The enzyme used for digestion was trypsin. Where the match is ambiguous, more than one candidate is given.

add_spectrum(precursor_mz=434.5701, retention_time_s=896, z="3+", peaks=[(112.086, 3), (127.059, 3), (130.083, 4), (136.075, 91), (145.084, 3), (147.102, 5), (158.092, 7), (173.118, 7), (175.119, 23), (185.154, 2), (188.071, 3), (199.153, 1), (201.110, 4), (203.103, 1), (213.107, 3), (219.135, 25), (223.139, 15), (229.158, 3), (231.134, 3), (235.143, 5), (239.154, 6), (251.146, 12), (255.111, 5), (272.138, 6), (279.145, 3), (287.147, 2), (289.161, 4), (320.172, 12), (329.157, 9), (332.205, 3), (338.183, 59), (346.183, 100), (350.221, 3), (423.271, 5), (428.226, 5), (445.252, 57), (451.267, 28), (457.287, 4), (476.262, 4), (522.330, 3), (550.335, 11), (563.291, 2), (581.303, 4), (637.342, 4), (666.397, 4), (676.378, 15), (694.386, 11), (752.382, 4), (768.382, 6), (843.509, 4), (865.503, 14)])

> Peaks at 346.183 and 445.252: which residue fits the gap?
Gap 99.069: valine (V), residue mass 99.068.

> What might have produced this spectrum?
SIHIVGSYVGNR
Estimated probability: 0.99
Lower-ranked matches: none

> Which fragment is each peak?
y3 at 346.18; imm(Y) at 136.08; b3 at 338.18; y4 at 445.25; b4 at 451.27; y1 at 175.12; b7-H2O at 676.38; b3-H2O at 320.17; b5 at 550.34; b7 at 694.39; y3-NH3 at 329.16; y1-NH3 at 158.09; y2-NH3 at 272.14; a4 at 423.27; y4-NH3 at 428.23; y2 at 289.16; a7 at 666.40; y2^2 at 145.08; imm(R-NH3) at 112.09; HIV internal at 350.22

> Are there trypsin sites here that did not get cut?
No missed sites.

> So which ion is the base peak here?
Identity of m/z 346.183: y3 - the last 3 residues (GNR), charge 1+.

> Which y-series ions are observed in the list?
y1, y2, y3 and y4.